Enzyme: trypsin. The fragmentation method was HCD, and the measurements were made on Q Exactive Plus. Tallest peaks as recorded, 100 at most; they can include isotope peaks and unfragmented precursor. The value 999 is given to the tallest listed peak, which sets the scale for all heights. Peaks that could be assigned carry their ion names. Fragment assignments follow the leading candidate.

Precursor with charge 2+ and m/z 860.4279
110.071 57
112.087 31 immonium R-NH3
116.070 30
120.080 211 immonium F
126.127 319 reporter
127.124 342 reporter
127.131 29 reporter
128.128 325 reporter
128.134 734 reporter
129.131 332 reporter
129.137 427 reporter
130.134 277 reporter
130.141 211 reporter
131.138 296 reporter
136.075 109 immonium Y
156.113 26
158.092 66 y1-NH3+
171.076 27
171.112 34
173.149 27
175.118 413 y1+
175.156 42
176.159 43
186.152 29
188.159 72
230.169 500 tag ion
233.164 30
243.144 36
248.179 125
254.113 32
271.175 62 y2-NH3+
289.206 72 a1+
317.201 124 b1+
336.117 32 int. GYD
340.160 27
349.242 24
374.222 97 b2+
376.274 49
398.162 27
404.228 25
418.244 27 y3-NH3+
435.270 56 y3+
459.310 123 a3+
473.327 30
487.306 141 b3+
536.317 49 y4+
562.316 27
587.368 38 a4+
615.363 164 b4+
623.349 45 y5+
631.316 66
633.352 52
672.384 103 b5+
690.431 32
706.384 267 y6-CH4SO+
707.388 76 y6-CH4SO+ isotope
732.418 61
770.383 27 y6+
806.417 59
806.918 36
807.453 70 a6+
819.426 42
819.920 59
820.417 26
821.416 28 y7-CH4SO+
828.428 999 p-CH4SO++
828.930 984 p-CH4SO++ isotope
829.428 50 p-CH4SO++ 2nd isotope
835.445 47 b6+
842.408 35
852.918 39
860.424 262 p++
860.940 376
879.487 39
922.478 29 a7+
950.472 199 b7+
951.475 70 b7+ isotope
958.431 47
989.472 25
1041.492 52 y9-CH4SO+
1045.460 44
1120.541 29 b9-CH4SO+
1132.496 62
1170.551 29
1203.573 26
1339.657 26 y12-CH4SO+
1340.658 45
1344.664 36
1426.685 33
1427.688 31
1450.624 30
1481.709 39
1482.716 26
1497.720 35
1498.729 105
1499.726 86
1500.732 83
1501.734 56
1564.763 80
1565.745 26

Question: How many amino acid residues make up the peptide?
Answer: Its length is 13 residues.

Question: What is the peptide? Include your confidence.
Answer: {"[TMT6plex]-SGLQGYDM[Oxidation]STFIR": 0.99}

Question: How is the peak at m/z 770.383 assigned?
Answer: The signal at m/z 770.383 corresponds to y6+, namely the last 6 residues (MSTFIR), charge 1+.

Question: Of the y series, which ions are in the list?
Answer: y1, y3, y4, y5 and y6.